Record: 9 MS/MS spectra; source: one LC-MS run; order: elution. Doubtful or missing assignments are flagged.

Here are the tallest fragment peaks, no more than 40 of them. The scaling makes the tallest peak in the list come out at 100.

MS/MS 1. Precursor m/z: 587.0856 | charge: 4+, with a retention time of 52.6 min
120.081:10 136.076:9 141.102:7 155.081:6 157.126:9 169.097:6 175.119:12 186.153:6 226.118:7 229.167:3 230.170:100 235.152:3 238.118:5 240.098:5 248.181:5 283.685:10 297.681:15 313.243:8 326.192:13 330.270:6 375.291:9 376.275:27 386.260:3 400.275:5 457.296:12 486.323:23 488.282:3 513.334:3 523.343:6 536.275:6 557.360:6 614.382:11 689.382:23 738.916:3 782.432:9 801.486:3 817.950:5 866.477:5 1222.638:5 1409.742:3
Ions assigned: 376.275 is y1, 523.343 is y2, 689.382 is y9^2+, 738.916 is y10^2+, 782.432 is y11^2+, 817.950 is y12^2+, 866.477 is y13^2+, 486.323 is b2, 557.360 is b3, 614.382 is b4, 235.152 is b2-NH3^2+, 330.270 is a1, 226.118 is internal AGP, 120.081 is immonium F, 230.170 is cleaved tag
Proposed peptides:
* K[+229.1629]QAGPASVPLRTEEEFK[+229.1629] 98%
Mods: a TMT 6/10/11-plex tag on K1 and a TMT 6/10/11-plex tag on K17; Explained intensity: 59%; Source protein: Protein disulfide-isomerase A3 (Pdia3, P27773); Position in protein: 130-146

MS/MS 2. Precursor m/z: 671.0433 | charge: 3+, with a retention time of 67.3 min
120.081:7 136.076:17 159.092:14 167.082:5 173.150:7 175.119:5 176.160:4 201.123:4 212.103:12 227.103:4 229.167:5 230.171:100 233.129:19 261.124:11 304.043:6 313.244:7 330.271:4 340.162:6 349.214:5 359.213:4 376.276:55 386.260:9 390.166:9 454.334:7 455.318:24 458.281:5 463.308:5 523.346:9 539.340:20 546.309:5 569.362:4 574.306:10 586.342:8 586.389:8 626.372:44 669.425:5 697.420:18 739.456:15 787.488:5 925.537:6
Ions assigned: 376.276 is y1, 539.340 is y2, 626.372 is y3, 739.456 is y4, 925.537 is y5, 455.318 is b2, 569.362 is b3, 697.420 is b4, 349.214 is b4^2+, 330.271 is a1, 669.425 is a4, 201.123 is internal IS, 212.103 is internal PN, 233.129 is internal PY-CO, 261.124 is internal PY, 340.162 is internal PNQ, 390.166 is internal PYE, 136.076 is immonium Y, 159.092 is immonium W, 230.171 is cleaved tag
Proposed peptides:
* K[+229.1629]PNQPYEWISYK[+229.1629] 95%
Mods: a TMT 6/10/11-plex tag on K1 and a TMT 6/10/11-plex tag on K12; Explained intensity: 76%; Source protein: Long-chain-fatty-acid--CoA ligase 1 (Acsl1, P41216); Position in protein: 114-125

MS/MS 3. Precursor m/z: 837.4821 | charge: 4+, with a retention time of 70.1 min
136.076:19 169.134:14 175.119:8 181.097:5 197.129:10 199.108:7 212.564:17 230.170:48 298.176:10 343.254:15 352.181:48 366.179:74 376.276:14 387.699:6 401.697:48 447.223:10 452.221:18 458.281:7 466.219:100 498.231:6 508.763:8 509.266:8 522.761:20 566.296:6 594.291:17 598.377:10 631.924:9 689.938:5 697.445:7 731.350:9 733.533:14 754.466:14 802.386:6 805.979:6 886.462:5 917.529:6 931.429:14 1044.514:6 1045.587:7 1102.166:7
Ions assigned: 376.276 is y1, 733.533 is y2, 631.924 is y5^2+, 1102.166 is y14^2+, 447.223 is b2, 594.291 is b3, 731.350 is b4, 366.179 is b4^2+, 802.386 is b5, 401.697 is b5^2+, 931.429 is b6, 466.219 is b6^2+, 1044.514 is b7, 522.761 is b7^2+, 566.296 is a3, 169.134 is internal VP-CO, 197.129 is internal VP, 298.176 is internal PVT, 230.170 is cleaved tag
Proposed peptides:
* [+229.1629]-GC[+57.0215]FHAEIVPVTTTVLNDK[+229.1629]GDK[+229.1629]K[+229.1629] as its M+1 isotope 90%
Mods: a TMT 6/10/11-plex tag on the N-terminus, carbamidomethylation on C2, a TMT 6/10/11-plex tag on K18, a TMT 6/10/11-plex tag on K21 and a TMT 6/10/11-plex tag on K22; Explained intensity: 65%; Source protein: 3-ketoacyl-CoA thiolase B, peroxisomal (Acaa1b, Q8VCH0); Position in protein: 217-238

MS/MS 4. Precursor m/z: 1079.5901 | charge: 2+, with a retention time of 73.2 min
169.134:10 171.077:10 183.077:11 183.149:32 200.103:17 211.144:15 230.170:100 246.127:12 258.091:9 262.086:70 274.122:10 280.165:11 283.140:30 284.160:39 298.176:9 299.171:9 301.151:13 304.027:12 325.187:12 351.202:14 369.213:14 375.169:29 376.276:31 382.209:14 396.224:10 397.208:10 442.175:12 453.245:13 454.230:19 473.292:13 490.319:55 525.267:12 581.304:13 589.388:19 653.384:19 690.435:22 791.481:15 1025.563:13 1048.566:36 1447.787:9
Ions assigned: 376.276 is y1, 490.319 is y2, 589.388 is y3, 690.435 is y4, 791.481 is y5, 1048.566 is y7, 200.103 is b2, 301.151 is b3, 473.292 is y2-NH3, 183.077 is b2-NH3, 283.140 is b3-H2O, 396.224 is b4-H2O, 397.208 is b4-NH3, 453.245 is b5-H2O, 454.230 is b5-NH3, 525.267 is b6-NH3, 581.304 is b7-H2O, 183.149 is internal LP-CO, 211.144 is internal LP, 258.091 is internal PC[+57.0215], 262.086 is internal C[+57.0215]T, 280.165 is internal PIS-H2O, 298.176 is internal PIS, 299.171 is internal LGAG, 230.170 is cleaved tag
Proposed peptides:
* QATLGAGLPISTPC[+57.0215]TTVNK[+229.1629] 90%
Mods: carbamidomethylation on C14 and a TMT 6/10/11-plex tag on K19; Explained intensity: 72%; Source protein: Acetyl-CoA acetyltransferase, mitochondrial (Acat1, Q8QZT1); Position in protein: 103-121

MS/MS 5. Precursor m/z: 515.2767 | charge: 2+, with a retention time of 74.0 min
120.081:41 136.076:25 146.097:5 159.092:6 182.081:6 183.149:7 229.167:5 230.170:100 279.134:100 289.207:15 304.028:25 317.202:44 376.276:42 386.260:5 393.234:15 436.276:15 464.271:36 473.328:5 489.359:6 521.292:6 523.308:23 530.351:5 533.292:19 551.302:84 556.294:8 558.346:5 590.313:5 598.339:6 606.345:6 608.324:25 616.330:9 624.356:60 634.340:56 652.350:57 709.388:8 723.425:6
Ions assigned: 182.081 is y1, 279.134 is y2, 317.202 is b1, 464.271 is b2, 551.302 is b3, 652.350 is b4, 533.292 is b3-H2O, 634.340 is b4-H2O, 289.207 is a1, 436.276 is a2, 523.308 is a3, 624.356 is a4, 120.081 is immonium F, 136.076 is immonium Y, 230.170 is cleaved tag
Proposed peptides:
* [+229.1629]-SFSTVPY 98%
Mods: a TMT 6/10/11-plex tag on the N-terminus; Explained intensity: 76%

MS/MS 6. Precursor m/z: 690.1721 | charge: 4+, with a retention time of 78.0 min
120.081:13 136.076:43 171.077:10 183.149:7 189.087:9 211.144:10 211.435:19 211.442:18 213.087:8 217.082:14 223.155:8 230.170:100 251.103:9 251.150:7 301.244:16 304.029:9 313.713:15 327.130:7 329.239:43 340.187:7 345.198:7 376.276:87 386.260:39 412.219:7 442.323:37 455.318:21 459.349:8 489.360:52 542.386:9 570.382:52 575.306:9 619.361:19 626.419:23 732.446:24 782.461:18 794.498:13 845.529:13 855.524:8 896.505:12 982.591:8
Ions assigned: 376.276 is y1, 489.360 is y2, 626.419 is y3, 313.713 is y3^2+, 855.524 is y5, 329.239 is b1, 442.323 is b2, 570.382 is b3, 782.461 is b5, 896.505 is b7, 732.446 is b10^2+, 301.244 is a1, 542.386 is a3, 183.149 is internal IP-CO, 211.144 is internal IP, 213.087 is internal PN[+0.9840], 223.155 is internal HL-CO, 251.150 is internal HL, 327.130 is internal PN[+0.9840]GG, 340.187 is internal PLE, 455.318 is internal PK[+229.1629], 794.498 is internal PK[+229.1629]PLE, 230.170 is cleaved tag
Proposed peptides:
* [+229.1629]-VIQPN[+0.9840]GGIPK[+229.1629]PLEVTQHLK[+229.1629] as its M+1 isotope 80%
* another sequence or form 20%

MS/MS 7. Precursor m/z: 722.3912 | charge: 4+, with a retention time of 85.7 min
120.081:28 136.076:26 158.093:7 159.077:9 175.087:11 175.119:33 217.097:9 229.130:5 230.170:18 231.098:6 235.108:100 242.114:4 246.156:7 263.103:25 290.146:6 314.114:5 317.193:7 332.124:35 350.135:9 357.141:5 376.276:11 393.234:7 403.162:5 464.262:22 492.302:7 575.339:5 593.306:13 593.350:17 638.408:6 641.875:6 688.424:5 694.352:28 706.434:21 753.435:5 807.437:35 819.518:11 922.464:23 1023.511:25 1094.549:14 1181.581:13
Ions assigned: 376.276 is y1, 638.408 is y3, 753.435 is y4, 641.875 is y7^2+, 393.234 is b1, 492.302 is b2, 593.350 is b3, 706.434 is b4, 819.518 is b5, 575.339 is b3-H2O, 688.424 is b4-H2O, 136.076 is immonium Y, 230.170 is cleaved tag
Proposed peptides:
* [+229.1629]-YVTLIYTNYENGK[+229.1629]N[+0.9840]DYVK[+229.1629] as its M+1 isotope 60%
* [+229.1629]-YVTLIYTNYEN[+0.9840]GK[+229.1629]NDYVK[+229.1629] as its M+1 isotope 20%
* another sequence or form 20%
Source protein: Glutathione S-transferase P 1 (Gstp1, P19157); Position in protein: 104-121

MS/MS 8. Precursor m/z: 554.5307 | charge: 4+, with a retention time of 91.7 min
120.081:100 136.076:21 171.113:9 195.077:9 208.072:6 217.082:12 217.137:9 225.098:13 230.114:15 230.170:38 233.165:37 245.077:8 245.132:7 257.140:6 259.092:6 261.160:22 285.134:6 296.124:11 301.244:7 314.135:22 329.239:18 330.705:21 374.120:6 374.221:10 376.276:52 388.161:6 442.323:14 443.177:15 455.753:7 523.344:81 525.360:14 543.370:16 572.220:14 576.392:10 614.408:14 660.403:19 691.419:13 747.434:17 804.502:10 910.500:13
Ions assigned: 376.276 is y1, 523.344 is y2, 660.403 is y3, 330.705 is y3^2+, 747.434 is y4, 374.221 is y4^2+, 910.500 is y5, 455.753 is y5^2+, 230.114 is b2, 217.082 is internal TD, 217.137 is internal ML-CO, 225.098 is internal SH, 233.165 is internal LF-CO, 245.077 is internal DE, 245.132 is internal ML, 257.140 is internal HF-CO, 259.092 is internal EE, 261.160 is internal LF, 285.134 is internal HF, 296.124 is internal PTD-H2O, 314.135 is internal PTD, 374.120 is internal DEE, 388.161 is internal YSH, 443.177 is internal PTDE, 572.220 is internal PTDEE, 120.081 is immonium F, 136.076 is immonium Y, 230.170 is cleaved tag
Proposed peptides:
* TQPTDEEMLFIYSHFK[+229.1629] 90%
Mods: a TMT 6/10/11-plex tag on K16; Explained intensity: 81%; Source protein: Acyl-CoA-binding protein (Dbi, P31786); Position in protein: 18-33

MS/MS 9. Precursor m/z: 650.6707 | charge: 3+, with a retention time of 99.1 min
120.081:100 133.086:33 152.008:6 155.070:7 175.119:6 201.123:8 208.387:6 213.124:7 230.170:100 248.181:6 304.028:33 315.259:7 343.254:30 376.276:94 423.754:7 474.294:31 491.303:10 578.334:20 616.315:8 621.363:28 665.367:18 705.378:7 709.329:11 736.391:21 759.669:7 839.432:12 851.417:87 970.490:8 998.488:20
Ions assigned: 376.276 is y1, 491.303 is y2, 578.334 is y3, 665.367 is y4, 839.432 is y6, 343.254 is b1, 474.294 is b2, 621.363 is b3, 736.391 is b4, 851.417 is b5, 998.488 is b6, 315.259 is a1, 970.490 is a6, 201.123 is internal LS, 120.081 is immonium F, 230.170 is cleaved tag
Proposed peptides:
* [+229.1629]-LMFN[+0.9840]DFLSSSSDK[+229.1629] 99%
Mods: a TMT 6/10/11-plex tag on the N-terminus, deamidation on N4 and a TMT 6/10/11-plex tag on K13; Explained intensity: 80%; Source protein: Hydroxymethylglutaryl-CoA synthase, mitochondrial (Hmgcs2, P54869); Position in protein: 315-327

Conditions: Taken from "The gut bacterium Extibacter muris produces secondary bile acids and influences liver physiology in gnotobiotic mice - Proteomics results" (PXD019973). Species sampled: Mus musculus. For digestion, trypsin was used. Note that the instrument was Q Exactive HF.